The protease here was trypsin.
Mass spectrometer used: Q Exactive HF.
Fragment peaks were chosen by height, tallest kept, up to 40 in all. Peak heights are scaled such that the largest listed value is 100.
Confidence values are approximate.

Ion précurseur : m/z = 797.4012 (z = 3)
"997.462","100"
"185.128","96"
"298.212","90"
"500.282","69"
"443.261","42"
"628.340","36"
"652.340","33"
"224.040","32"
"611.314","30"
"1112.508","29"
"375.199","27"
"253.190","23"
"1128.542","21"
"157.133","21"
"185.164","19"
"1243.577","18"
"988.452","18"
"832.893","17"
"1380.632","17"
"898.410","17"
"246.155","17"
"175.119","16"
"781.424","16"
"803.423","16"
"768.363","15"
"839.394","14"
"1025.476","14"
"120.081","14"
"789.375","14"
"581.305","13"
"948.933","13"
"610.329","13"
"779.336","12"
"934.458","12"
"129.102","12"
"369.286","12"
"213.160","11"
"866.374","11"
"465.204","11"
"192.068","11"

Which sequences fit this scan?
IALVPTMGNLHDGHMTLVDEAR (almost certain, 99%)

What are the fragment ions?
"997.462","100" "y18 2+"
"185.128","96" "b2"
"298.212","90" "b3"
"500.282","69" "?"
"443.261","42" "?"
"628.340","36" "?"
"652.340","33" "?"
"224.040","32" "?"
"611.314","30" "?"
"1112.508","29" "?"
"375.199","27" "y3"
"253.190","23" "?"
"1128.542","21" "y10"
"157.133","21" "a2"
"185.164","19" "int(LV-CO)"
"1243.577","18" "y11"
"988.452","18" "y18-H2O 2+"
"832.893","17" "y15 2+"
"1380.632","17" "y12"
"898.410","17" "y16 2+"
"246.155","17" "y2"
"175.119","16" "y1"
"781.424","16" "?"
"803.423","16" "y7"
"768.363","15" "?"
"839.394","14" "?"
"1025.476","14" "?"
"120.081","14" "?"
"789.375","14" "?"
"581.305","13" "?"
"948.933","13" "y17 2+"
"610.329","13" "?"
"779.336","12" "?"
"934.458","12" "y8"
"129.102","12" "?"
"369.286","12" "?"
"213.160","11" "int(LV)"
"866.374","11" "?"
"465.204","11" "?"
"192.068","11" "?"

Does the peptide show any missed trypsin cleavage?
None were missed.

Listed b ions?
b2 and b3.

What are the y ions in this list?
y1, y2, y3, y7, y8, y10, y11, y12, y15, y16, y17 and y18.